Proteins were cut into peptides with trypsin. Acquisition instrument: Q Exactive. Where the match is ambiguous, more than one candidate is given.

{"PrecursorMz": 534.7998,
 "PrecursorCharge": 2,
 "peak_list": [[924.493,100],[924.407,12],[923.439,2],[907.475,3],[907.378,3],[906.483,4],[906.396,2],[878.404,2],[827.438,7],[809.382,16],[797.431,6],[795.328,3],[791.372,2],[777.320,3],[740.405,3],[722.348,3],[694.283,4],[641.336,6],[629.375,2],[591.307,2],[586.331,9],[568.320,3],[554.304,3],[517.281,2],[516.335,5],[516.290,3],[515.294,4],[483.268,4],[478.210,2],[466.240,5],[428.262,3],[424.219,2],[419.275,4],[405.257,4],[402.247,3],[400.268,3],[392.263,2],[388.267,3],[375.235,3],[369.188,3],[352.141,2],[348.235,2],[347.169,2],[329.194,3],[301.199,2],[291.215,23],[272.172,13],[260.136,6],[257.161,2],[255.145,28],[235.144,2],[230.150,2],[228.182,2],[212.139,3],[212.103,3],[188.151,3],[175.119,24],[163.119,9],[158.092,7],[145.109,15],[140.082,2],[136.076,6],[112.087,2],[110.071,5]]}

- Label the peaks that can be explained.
  y1 +R 175.12, y2 +P 272.17, y4 +PN 483.27, y5 +A 554.30, y6 +S 641.34, y7 +V 740.41, y8 +S 827.44, b2 +(+144.10)-PS 329.19, b3 +V 428.26, b4 +S 515.29, b5 +A 586.33, b7 +PN 797.43, y1-NH3 158.09, y2-NH3 255.15, y3-NH3 369.19, y4-NH3 466.24, b5-H2O 568.32, a2 301.20, a3 400.27, immonium R-NH3 112.09, tag ion 145.11

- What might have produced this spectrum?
  (+144.10)-PSVSAPNPR
ID confidence: secure